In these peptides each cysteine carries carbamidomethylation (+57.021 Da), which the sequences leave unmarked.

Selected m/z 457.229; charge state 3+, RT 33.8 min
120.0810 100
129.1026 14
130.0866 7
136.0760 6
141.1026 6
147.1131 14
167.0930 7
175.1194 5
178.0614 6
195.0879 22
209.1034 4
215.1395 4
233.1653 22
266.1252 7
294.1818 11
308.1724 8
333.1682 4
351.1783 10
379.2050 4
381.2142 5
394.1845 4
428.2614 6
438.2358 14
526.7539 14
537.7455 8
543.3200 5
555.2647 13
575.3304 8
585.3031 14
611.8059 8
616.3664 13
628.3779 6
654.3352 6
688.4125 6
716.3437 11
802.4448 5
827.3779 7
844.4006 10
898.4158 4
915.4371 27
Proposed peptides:
* FLGHAQMFGSFK 0.99
Mods: none
Molecular formula: C65H92N16O15S
Intensity explained: 77%
Bond coverage: 11 of 11
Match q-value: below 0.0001
Neutral mass: 1368.665 Da
Residues the ladder does not order: none
Fragment assignments: 147.1131 [y1] | 294.1818 [y2] | 381.2142 [y3] | 438.2358 [y4] | 585.3031 [y5] | 716.3437 [y6] | 844.4006 [y7] | 915.4371 [y8] | 526.7539 [y9²⁺] | 555.2647 [y10²⁺] | 611.8059 [y11²⁺] | 654.3352 [b6] | 129.1026 [y1-H2O] | 130.0866 [y1-NH3] | 827.3779 [y7-NH3] | 898.4158 [y8-NH3] | 233.1653 [a2] | 167.0930 [int(GH-CO)] | 195.0879 [int(GH)] | 209.1034 [int(HA)] | 266.1252 [int(GHA)] | 308.1724 [int(LGH)] | 394.1845 [int(GHAQ)] | 120.0810 [immonium F]

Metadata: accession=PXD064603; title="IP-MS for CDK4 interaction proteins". Derived from Homo sapiens. Sample details: strain: HEK-293T; material: cells; genotype: Flag-CDK4 overexpression; treatment: anti-Flag immunoprecipitation; time: 48 h after transfection; extract: Flag M2-agarose pull-down, SDS-PAGE. Proteolysis was carried out with trypsin. Peptides were fragmented with HCD and the spectra were recorded on Orbitrap Fusion Lumos.